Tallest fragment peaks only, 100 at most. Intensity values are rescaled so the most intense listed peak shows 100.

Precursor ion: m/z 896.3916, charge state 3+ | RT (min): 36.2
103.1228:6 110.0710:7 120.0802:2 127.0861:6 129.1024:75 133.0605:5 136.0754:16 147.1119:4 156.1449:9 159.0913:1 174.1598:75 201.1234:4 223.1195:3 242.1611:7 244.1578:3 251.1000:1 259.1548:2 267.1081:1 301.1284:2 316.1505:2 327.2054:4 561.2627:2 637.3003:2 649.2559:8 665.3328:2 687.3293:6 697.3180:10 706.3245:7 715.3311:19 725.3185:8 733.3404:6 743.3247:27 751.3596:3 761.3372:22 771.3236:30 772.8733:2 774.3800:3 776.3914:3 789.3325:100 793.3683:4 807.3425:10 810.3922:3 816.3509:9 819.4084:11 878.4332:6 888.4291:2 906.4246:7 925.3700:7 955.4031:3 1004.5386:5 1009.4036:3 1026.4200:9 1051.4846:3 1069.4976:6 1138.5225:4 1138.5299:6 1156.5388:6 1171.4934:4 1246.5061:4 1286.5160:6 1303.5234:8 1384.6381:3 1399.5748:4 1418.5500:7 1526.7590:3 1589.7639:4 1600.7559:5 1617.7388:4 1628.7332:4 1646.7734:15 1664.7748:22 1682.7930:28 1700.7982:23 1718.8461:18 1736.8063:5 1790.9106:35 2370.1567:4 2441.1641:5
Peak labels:
- 136.0754: Y immonium
- 819.4084: b8
- 1026.4200: y8
- 649.2559: y5
- 1303.5234: y11
- 706.3245: b7
- 110.0710: H immonium
- 1418.5500: y12
- 925.3700: y7
- 127.0861: a2
- 1156.5388: b11
- 1069.4976: b10
- 1138.5299: b11-H2O
- 133.0605: y1
- 1246.5061: y10
- 1051.4846: b10-H2O
- 1009.4036: y8-NH3
- 1384.6381: b13
- 888.4291: b9-H2O
- 120.0802: F immonium
Likeliest peptide: GPSQAQHISYSLDGGYTFEHYTDN (confidence 90%)
Modifications: none
Error: -1.6 ppm
Cleavages seen: 11 of 23
Termini: one end was not made by the enzyme
Order taken from the database: G1-H7, S9-Y10, G15-Y16, F18-E19, H20-D23

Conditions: Cleavage enzyme: trypsin.